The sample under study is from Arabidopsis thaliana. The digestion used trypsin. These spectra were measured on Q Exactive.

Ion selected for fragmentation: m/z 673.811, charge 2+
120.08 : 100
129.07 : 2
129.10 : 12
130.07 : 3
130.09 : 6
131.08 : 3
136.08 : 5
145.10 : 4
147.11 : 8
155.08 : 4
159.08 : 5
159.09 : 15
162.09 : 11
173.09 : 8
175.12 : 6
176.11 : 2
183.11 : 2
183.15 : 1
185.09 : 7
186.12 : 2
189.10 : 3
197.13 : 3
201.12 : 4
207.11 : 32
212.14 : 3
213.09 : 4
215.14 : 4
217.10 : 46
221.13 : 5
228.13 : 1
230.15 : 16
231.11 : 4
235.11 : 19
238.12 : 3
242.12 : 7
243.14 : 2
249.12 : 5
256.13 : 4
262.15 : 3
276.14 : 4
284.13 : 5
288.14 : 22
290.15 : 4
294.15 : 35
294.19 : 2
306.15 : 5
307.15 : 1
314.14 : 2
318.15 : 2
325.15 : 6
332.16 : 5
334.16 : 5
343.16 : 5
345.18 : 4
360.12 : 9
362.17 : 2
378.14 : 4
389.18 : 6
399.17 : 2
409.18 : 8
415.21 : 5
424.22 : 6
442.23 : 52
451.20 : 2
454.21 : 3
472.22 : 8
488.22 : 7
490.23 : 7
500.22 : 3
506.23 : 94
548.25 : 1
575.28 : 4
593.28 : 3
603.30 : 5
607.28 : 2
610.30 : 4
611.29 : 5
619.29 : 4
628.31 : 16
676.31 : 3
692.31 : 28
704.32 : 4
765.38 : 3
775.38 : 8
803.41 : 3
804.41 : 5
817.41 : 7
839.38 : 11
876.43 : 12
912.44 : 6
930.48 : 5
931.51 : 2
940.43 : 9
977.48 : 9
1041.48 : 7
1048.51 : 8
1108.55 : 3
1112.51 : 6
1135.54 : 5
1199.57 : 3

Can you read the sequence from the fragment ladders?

At charge 2+, a precursor m/z of 673.811 gives a neutral mass of 1345.607 Da.

y-ion ladder, read starting at the C-terminus, from H2O plus a proton (19.018):
y1 147.11: +128.09 = K
y2 294.15: +147.04 = M(+15.99)
y3 409.18: +115.03 = D
y4 506.23: +97.05 = P
y5 692.31: +186.08 = W
y6 839.38: +147.07 = F
y7 940.43: +101.05 = T
y8 1041.48: +101.05 = T
y9 1112.51: +71.03 = A
Subtract the last y ion from the whole peptide (MH+): 234.10 = a gap (could be A + Y, or F + S, or H + P, in either order)

Result: <234.10>ATTFWPDM[+15.9949]K, incomplete where a mass is shown.

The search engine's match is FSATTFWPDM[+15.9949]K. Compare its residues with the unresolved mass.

Gap 234.10 -> FS (234.100)
The whole peptide comes to 1345.601 Da, against 1345.607 measured.

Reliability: secure, 99%
Fragment annotation: 120.08 is immonium F; 506.23 is y4; 442.23 is y4-CH4SO; 217.10 is b2-H2O; 294.15 is y2; 207.11 is a2; 692.31 is y5; 288.14 is b3-H2O; 235.11 is b2; 628.31 is y5-CH4SO; 230.15 is y2-CH4SO; 159.09 is immonium W; 129.10 is y1-H2O; 876.43 is y7-CH4SO; 839.38 is y6; 940.43 is y7; 360.12 is internal PDM[+15.9949]; 977.48 is y8-CH4SO; 147.11 is y1; 409.18 is y3; 1048.51 is y9-CH4SO; 775.38 is y6-CH4SO; 173.09 is internal AT; 488.22 is y4-H2O; 185.09 is internal PD-CO; 1041.48 is y8; 490.23 is b5-H2O; 130.09 is y1-NH3; 389.18 is b4-H2O; 1112.51 is y9; 221.13 is internal TF-CO; 249.12 is internal TF; 159.08 is internal SA; 334.16 is internal FW; 213.09 is internal PD; 276.14 is y2-H2O; 155.08 is internal AT-H2O; 145.10 is internal AT-CO; 345.18 is y3-CH4SO; 231.11 is internal TF-H2O; 131.08 is internal SA-CO; 399.17 is internal WPD